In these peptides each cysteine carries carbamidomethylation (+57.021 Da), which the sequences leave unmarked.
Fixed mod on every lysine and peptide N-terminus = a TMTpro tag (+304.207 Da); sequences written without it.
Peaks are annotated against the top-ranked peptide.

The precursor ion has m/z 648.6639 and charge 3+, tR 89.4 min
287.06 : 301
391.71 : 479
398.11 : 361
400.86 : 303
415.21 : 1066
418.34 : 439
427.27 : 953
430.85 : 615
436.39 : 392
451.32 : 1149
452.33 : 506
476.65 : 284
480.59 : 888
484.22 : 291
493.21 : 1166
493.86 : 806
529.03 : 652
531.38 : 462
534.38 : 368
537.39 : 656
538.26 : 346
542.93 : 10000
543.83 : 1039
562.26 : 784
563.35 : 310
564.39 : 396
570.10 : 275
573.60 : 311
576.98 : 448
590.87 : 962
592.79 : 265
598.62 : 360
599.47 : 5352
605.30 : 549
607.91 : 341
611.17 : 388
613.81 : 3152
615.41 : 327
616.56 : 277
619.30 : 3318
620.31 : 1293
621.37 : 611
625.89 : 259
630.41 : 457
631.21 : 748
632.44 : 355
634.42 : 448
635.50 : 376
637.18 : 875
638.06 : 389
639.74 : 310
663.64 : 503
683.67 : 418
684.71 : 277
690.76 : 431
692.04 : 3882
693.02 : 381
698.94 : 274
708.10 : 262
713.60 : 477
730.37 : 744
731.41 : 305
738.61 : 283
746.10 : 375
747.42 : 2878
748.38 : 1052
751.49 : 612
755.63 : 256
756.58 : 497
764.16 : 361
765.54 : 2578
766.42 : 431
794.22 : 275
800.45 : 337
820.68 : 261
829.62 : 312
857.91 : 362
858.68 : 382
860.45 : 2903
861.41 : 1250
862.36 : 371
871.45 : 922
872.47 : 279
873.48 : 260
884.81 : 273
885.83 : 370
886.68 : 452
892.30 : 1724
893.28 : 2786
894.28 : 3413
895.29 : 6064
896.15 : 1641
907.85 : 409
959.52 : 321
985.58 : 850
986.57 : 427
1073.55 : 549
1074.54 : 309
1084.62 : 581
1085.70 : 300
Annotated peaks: 287.06 (y2); 415.21 (y3); 562.26 (y4); 619.30 (y5); 860.45 (y7); 959.52 (y8); 480.59 (y8²⁺); 1073.55 (y9); 800.45 (b4); 871.45 (b5); 985.58 (b6); 1084.62 (b7); 542.93 (b7²⁺); 692.04 (b10²⁺); 765.54 (b11²⁺); 895.29 (b13²⁺); 599.47 (b8²⁺ or b2); 563.35 (y4 iso1); 620.31 (y5 iso1); 861.41 (y7 iso1); 872.47 (b5 iso1); 986.57 (b6 iso1); 1074.54 (y9 iso1); 1085.70 (b7 iso1)
Rank 1: FFNSANVLQGFQMH (prob. 99%)
Formula: C83[13C]7H131N21[15N]2O23S
Calculated monoisotopic mass: 1942.9684 Da
Mass error: +0.7 ppm
Intensity explained: 48%
Cleavages seen: 9 of 13
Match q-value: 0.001
Source protein: MAP kinase-activating death domain protein (MADD, Q8WXG6)
Taxon: Homo sapiens
Measured neutral mass: 1942.970 Da
Cleavage: one end was not made by the enzyme

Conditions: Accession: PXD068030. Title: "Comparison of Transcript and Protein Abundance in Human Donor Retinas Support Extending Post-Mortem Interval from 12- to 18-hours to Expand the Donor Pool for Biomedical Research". The sample under study is from Homo sapiens. The sample: material: retina (macular punch inferior to fovea); mixed in multiplex: post-mortem interval 12 h and 18 h, 7 donors; fraction: high pH fraction 34% acetonitrile. Protease for the digest: trypsin. Acquired on Orbitrap Eclipse with CID. Low-resolution MS/MS; allow 0.5 m/z on fragment masses.